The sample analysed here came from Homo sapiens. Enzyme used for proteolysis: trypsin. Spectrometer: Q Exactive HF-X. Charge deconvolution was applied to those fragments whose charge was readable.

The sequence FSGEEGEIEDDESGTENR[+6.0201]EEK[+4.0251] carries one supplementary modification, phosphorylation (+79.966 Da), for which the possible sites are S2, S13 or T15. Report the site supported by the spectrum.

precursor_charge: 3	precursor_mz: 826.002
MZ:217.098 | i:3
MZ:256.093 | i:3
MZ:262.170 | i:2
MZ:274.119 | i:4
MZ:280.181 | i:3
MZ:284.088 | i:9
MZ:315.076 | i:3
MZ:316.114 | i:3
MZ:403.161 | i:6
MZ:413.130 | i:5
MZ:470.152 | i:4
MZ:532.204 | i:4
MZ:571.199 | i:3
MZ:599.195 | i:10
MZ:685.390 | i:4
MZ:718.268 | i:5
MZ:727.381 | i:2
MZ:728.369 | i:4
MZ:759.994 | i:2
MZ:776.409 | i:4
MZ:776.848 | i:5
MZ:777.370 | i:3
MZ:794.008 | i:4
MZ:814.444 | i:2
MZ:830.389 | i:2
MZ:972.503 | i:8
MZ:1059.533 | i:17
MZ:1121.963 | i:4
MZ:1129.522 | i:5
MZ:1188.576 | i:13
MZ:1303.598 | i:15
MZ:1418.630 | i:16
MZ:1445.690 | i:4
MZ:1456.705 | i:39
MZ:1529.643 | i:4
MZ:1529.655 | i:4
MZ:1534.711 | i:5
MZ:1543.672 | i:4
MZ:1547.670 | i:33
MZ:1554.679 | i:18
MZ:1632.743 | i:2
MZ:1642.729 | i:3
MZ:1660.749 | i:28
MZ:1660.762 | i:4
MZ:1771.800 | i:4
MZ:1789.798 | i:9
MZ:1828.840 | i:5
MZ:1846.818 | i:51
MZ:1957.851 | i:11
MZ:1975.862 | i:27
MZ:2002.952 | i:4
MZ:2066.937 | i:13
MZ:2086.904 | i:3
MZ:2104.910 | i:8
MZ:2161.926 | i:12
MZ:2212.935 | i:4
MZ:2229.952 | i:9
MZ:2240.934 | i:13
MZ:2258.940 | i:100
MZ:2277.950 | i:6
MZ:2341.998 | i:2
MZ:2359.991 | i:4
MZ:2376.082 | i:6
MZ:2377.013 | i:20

With the modification on S2 there is a fit to y13 at 1547.670, y14 at 1660.749 and y16 at 1846.818; with it on S13 there is not. ion(s): y13 at 1547.670, y14 at 1660.749 and y16 at 1846.818 | fits: S2 | does not fit: T15. The position is S2, as in FS[+79.9663]GEEGEIEDDESGTENR[+6.0201]EEK[+4.0251].

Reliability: very strong, 99%
Matched peaks: b2-H3PO4 at 217.098 | y2-H2O at 262.170 | b3-H3PO4 at 274.119 | y2 at 280.181 | b2 at 315.076 | GEE internal at 316.114 | b4-H3PO4 at 403.161 | b5-H3PO4 at 532.204 | y5 at 685.390 | b7-H3PO4 at 718.268 | y8 at 972.503 | y9 at 1059.533 | y10 at 1188.576 | y11 at 1303.598 | y12 at 1418.630 | y13-H2O at 1529.655 | y13 at 1547.670 | y14 at 1660.749 | y15-H2O at 1771.800 | y15 at 1789.798 | y16 at 1846.818 | y17-H2O at 1957.851 | y17 at 1975.862 | y18-H2O at 2086.904 | y18 at 2104.910 | y19 at 2161.926